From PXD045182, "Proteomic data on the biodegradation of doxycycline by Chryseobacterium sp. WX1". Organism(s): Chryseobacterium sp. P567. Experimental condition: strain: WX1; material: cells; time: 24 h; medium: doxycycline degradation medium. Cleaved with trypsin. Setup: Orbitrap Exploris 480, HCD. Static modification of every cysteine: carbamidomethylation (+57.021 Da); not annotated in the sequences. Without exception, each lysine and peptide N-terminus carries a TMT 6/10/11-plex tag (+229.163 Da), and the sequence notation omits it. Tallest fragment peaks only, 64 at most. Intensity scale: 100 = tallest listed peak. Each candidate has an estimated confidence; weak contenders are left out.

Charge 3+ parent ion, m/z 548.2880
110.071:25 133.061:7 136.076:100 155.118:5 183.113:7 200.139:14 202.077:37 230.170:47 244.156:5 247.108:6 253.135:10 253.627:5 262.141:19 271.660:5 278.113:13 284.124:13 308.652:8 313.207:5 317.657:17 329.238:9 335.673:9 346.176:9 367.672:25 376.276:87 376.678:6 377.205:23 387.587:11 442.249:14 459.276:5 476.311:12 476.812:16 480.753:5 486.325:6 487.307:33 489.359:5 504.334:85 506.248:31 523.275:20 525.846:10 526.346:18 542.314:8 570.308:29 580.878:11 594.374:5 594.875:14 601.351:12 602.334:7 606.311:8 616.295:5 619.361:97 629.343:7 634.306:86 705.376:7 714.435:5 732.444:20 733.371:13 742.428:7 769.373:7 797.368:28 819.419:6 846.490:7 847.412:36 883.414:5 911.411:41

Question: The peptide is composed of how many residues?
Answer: Residue count: 9.

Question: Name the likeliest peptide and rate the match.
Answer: M(ox)EQYNIDQK (99%)

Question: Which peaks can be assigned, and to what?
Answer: 376.276 -> y1; 504.334 -> y2; 619.361 -> y3; 732.444 -> y4; 846.490 -> y5; 377.205 -> b1; 506.248 -> b2; 634.306 -> b3; 797.368 -> b4; 911.411 -> b5; 486.325 -> y2-H2O; 487.307 -> y2-NH3; 244.156 -> y2-NH3++; 601.351 -> y3-H2O; 602.334 -> y3-NH3; 714.435 -> y4-H2O; 442.249 -> b2-CH4SO; 570.308 -> b3-CH4SO; 616.295 -> b3-H2O; 733.371 -> b4-CH4SO; 847.412 -> b5-CH4SO; 606.311 -> a3; 769.373 -> a4; 883.414 -> a5; 278.113 -> internal YN; 136.076 -> imm. Y; 230.170 -> intact tag

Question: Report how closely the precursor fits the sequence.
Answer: The calculated m/z comes out at 548.2885, for an error of -1.0 ppm.